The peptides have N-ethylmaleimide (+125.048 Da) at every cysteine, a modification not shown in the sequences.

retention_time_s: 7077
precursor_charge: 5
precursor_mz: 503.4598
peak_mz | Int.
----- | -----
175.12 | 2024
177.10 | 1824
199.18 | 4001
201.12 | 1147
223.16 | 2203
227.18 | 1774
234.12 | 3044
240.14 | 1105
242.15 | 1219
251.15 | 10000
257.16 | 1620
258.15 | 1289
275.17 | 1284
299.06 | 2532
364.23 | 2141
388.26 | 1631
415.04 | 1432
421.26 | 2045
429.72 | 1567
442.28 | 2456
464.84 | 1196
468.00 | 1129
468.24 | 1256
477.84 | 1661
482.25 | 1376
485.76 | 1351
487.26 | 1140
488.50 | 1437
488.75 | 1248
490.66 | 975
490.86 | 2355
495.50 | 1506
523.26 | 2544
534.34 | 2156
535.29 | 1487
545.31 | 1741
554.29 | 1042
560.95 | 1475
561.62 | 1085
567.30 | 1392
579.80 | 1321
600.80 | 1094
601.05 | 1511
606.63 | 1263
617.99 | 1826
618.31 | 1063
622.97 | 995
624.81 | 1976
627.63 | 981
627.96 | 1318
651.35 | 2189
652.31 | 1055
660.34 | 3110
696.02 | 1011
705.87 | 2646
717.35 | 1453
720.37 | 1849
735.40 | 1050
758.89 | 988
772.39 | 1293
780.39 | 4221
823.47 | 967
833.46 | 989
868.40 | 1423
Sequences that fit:
1. IHLGIVSHDADTFHHIGQM[+15.9949]IQK	0.99
Calculated mass: 2512.2645 Da
Precursor error: -0.8 ppm
Intensity explained: 40%
Bond coverage: 13 of 21
Precursor neutral mass: 2512.263 Da
Order taken from the database: I1-H2, S7-D11, T12-F13, G17-Q18, Q21-K22
Identified fragments: a2 at 223.16, b2 at 251.15, y2-H2O at 257.16, y2-NH3 at 258.15, y2 at 275.17, b3 at 364.23, y3 at 388.26, b4 at 421.26, y8++ at 485.76, parent-CH4SO^5 at 490.66, parent-CH4SO^5 iso1 at 490.86, b5 at 534.34, y4 at 535.29, y9++ at 554.29, b15+++ at 560.95, b11++ at 579.80, y16+++ at 627.63, y16+++ iso1 at 627.96, b18+++ at 660.34, y19+++ at 717.35, y6 at 720.37, b14++ at 772.39, y7 at 833.46

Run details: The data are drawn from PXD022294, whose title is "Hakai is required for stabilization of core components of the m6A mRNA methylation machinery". The sample was prepared from Drosophila melanogaster. Experimental condition: strain: S2R+; material: cells; genotype: control knockdown (lacZ dsRNA). Protease for the digest: trypsin. The fragmentation method was HCD, and the measurements were made on Q Exactive Plus.